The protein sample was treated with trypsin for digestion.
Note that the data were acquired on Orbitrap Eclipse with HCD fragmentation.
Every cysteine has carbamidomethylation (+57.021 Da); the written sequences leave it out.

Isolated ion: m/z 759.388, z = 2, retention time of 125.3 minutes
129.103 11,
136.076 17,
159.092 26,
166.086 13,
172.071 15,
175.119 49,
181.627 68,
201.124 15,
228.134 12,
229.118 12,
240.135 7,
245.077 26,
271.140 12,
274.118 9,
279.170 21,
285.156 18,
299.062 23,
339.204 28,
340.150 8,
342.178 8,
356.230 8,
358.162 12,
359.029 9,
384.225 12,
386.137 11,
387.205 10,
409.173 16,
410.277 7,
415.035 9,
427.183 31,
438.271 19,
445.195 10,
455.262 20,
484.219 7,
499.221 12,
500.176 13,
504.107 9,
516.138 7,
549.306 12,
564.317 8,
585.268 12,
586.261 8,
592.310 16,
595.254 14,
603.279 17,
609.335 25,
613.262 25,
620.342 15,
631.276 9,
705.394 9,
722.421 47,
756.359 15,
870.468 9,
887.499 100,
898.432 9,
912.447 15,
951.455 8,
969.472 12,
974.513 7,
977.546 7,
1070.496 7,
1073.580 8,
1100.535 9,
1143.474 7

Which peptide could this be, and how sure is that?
{"EDLSWPGLAVGNLF": "99%"}

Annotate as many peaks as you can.
- 159.092: immonium W
- 166.086: y1
- 228.134: int. AVG
- 245.077: b2
- 271.140: int. VGN
- 279.170: y2
- 285.156: int. GNL
- 339.204: int. PGLA
- 340.150: b3-H2O
- 342.178: int. AVGN
- 358.162: b3
- 384.225: int. VGNL
- 387.205: int. LSW
- 427.183: b4-H2O
- 438.271: int. PGLAV
- 445.195: b4
- 549.306: y5
- 603.279: a5
- 613.262: b5-H2O
- 620.342: y6
- 631.276: b5
- 870.468: y9-NH3
- 887.499: y9
- 898.432: b8
- 951.455: b9-H2O
- 969.472: b9
- 1073.580: y10

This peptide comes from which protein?
Renin receptor (Atp6ap2, A0A9J7JZI9), residues 57 to 70; number of other genes with the same peptide: 1.

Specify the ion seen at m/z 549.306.
m/z 549.306 is due to y5, that is, the last 5 residues (VGNLF), charge 1+.